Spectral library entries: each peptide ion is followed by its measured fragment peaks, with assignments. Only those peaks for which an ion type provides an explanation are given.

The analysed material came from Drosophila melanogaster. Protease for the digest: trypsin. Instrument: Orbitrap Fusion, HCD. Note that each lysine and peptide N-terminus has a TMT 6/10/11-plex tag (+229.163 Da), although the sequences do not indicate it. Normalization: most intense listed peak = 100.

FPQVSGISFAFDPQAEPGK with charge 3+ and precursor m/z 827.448
120.081 13 F immonium
183.113 1 int(IS-H2O)
185.092 1 int(DP-CO)
191.118 2 int(FA-CO)
198.124 4 int(PQ-CO)
200.103 2 int(QA)
201.123 1 int(IS)
207.113 4 int(SF-CO)
213.087 1 int(DP)
219.113 2 int(FA)
226.118 25 int(PQ)
230.170 24 tag ion
235.108 4 int(SF)
263.102 2 int(FD)
265.678 4 y3 2+
297.155 11 int(PQA)
306.145 2 int(SFA)
325.186 2 int(PQV)
329.145 2 int(QAE)
334.139 1 int(AFD)
341.145 2 int(DPQ)
349.243 5 a1
376.275 17 y1
377.238 16 b1
412.182 3 int(DPQA)
412.219 1 int(PQVS)
426.198 7 int(PQAE)
433.296 9 y2
469.239 2 int(PQVSG)
474.290 2 b2
478.273 3 y7 2+
481.207 1 int(FAFD)
512.339 1 y3-H2O
530.349 100 y3
574.354 3 a3
582.324 1 int(PQVSGI)
602.349 15 b3
641.381 7 y4-H2O
659.392 12 y4
673.423 5 a4
701.416 14 b4
730.429 16 y5
788.450 10 b5
841.460 3 y6-NH3
845.471 22 b6
858.488 2 y6
930.560 5 a7
955.540 16 y7
958.555 13 b7
1017.591 1 a8
1027.576 9 b8-H2O
1045.586 9 b8
1070.567 1 y8
1071.566 2 y8 isotope
1164.659 1 a9
1174.643 2 b9-H2O
1192.652 4 b9
1193.659 5 b9 isotope
1263.692 4 b10
1264.694 5 b10 isotope
1410.757 1 b11
1411.765 2 b11 isotope
1525.786 5 b12
1526.788 8 b12 isotope
Conf.: confident

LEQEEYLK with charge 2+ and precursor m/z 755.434
136.076 3 Y immonium
230.170 100 tag ion
240.098 2 int(EQ-H2O)
258.108 2 int(EQ)
259.092 2 int(EE)
315.259 14 a1
343.254 20 b1
369.140 3 int(EQE-H2O)
376.275 40 y1
387.151 1 int(EQE)
444.301 7 a2
472.296 24 b2
489.359 18 y2
572.360 5 a3
600.354 12 b3
652.422 18 y3
701.402 6 a4
729.397 16 b4
746.425 3 precursor-H2O 2+
746.919 3 precursor-NH3 2+
763.454 2 y4-H2O
781.465 12 y4
830.445 8 a5
858.440 33 b5
892.498 2 y5-H2O
910.507 9 y5
993.506 7 a6
1020.555 2 y6-H2O
1021.500 19 b6
1038.567 8 y6
1106.594 2 a7
1134.586 11 b7
1149.599 3 y7-H2O
1167.607 11 y7
Conf.: confident

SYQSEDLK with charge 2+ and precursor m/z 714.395
136.076 4 Y immonium
230.170 100 tag ion
289.207 15 a1
292.129 3 int(YQ)
317.202 36 b1
332.108 2 int(SED)
376.275 42 y1
379.161 1 int(YQS)
452.270 16 a2
460.166 2 int(QSED)
462.254 4 b2-H2O
480.265 25 b2
489.359 80 y2
580.329 12 a3
587.358 1 y3-NH3
604.386 20 y3
608.324 30 b3
667.361 5 a4
677.346 2 b4-H2O
695.356 14 b4
705.387 10 precursor-H2O 2+
733.429 10 y4
796.403 7 a5
802.451 2 y5-H2O
806.388 2 b5-H2O
820.461 30 y5
824.399 16 b5
921.416 4 b6-H2O
922.400 3 b6-NH3
930.510 4 y6-H2O
931.493 6 y6-NH3
939.425 80 b6
948.520 10 y6
1024.514 3 a7
1052.509 14 b7
1111.583 14 y7
Conf.: confident